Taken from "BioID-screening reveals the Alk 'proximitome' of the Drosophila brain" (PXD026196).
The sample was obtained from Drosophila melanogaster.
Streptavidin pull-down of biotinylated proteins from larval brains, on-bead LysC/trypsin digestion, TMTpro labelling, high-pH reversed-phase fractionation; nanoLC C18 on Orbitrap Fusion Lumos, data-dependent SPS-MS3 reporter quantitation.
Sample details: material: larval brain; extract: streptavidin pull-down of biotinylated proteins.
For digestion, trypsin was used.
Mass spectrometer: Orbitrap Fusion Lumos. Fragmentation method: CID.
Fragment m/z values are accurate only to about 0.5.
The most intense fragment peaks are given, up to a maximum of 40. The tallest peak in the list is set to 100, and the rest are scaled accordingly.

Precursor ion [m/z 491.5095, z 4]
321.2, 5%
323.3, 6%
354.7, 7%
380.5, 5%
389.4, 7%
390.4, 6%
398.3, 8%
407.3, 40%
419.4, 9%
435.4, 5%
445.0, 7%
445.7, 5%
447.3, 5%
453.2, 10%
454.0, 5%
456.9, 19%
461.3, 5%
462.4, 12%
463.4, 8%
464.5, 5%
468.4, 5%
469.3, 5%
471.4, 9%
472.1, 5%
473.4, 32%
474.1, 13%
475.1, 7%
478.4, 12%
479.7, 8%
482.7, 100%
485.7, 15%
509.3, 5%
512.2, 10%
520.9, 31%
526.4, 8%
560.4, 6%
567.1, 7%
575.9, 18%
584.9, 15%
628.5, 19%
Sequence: GNHPQSSSQQVPQHK[+304.2071]
Certainty: 0.50
Could also be: anything else (0.50)
Measured neutral mass: 1962.009 Da
Peak assignments: y4 2+ (407.3); y5 2+ (456.9); y6 2+ (520.9); y7 2+ (584.9); y8 2+ (628.5); y8 3+ (419.4); b8 2+ (398.3); b9 2+ (462.4); b11 2+ (575.9); b9-H2O 2+ (453.2)